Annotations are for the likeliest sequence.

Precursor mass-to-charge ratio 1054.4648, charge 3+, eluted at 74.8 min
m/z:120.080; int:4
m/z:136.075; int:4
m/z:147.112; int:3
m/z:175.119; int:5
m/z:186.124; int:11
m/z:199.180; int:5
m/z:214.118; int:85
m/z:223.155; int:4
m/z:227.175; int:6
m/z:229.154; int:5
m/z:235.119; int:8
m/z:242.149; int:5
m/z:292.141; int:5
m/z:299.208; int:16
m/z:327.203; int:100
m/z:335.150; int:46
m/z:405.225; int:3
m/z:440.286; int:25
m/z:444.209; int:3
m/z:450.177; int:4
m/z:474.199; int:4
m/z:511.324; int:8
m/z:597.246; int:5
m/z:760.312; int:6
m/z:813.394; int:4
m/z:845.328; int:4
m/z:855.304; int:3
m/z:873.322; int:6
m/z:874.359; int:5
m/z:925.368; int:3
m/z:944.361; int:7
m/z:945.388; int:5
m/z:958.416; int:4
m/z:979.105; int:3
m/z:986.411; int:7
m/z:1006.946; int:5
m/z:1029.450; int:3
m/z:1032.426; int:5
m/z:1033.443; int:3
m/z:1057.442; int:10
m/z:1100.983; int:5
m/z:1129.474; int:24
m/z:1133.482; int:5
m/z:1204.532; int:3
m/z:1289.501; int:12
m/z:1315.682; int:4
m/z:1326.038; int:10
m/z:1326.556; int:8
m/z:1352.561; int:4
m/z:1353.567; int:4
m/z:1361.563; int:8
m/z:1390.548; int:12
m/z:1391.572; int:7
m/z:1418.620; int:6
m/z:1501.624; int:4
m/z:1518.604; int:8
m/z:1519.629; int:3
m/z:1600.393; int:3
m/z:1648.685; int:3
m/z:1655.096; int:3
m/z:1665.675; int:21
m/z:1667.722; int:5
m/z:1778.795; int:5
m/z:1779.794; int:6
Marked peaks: y1 +R = 175.119; y2 +C[Carbamidomethyl] = 335.150; y3 +D = 450.177; y4 +F = 597.246; y5 +Y = 760.312; y6 +N = 874.359; y7 +A = 945.388; y8 +S = 1032.426; y9 +P = 1129.474; y10 +C[Carbamidomethyl] = 1289.501; y11 +T = 1390.548; y12 +Q = 1518.604; y13 +F = 1665.675; y15 2+ +HI = 958.416; y16 2+ +P = 1006.946; y18 2+ +MG = 1100.983; y22 2+ = 1326.038; y23 2+ +A = 1361.563; b2 +[Carbamyl]-GL = 214.118; b3 +L = 327.203; b4 +I = 440.286; b5 +A = 511.324; y23-H2O 2+ = 1352.561; b15-H2O 2+ = 813.394; a2 = 186.124; a3 = 299.208; internal-LL-CO = 199.180; internal-LL = 227.175; internal-PH = 235.119; internal-IAG = 242.149; internal-GPH = 292.141; internal-GPHI = 405.225; imm F = 120.080; imm Y = 136.075
Best match: [Carbamyl]-GLLIAGYDDMGPHIFQTC[Carbamidomethyl]PSANYFDC[Carbamidomethyl]R [99%]
Modified residues: carbamylation on the N-terminus, carbamidomethylation on C18 and carbamidomethylation on C26
From protein: Proteasome subunit alpha type-1 (PSMA1, P25786)
Location: 131-157
Protein's organism: Homo sapiens
Neutral mass: 3160.373 Da
Order not fixed by the main ion series: G1-L2, G6-D9, M10-G11, H13-I14

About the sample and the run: The sample material stems from Homo sapiens. Conditions of this sample: clinical group: histologically normal; time: adult; material: monocytes; extract: basic reversed-phase peptide fractionation; method: basic reversed-phase fractionation, LTQ Orbitrap Elite; fraction: 03. The fragmentation method was HCD.